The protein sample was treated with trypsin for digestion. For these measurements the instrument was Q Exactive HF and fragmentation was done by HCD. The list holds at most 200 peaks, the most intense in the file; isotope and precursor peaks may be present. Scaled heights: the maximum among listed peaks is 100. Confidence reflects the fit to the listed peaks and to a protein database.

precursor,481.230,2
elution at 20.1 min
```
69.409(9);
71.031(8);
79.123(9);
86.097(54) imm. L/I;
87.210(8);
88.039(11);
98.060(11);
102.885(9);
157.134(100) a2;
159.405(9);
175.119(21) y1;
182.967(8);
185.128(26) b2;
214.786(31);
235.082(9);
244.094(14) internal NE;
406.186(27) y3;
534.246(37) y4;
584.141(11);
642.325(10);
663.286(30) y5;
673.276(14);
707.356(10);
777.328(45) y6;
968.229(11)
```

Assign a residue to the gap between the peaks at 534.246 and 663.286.
The two peaks differ by 129.040; this matches glutamate (E), residue mass 129.043.

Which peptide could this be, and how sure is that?
ALNEQAC[Carbamidomethyl]R
Estimated confidence: high
Other contenders: none in contention

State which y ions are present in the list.
y1, y3, y4, y5 and y6.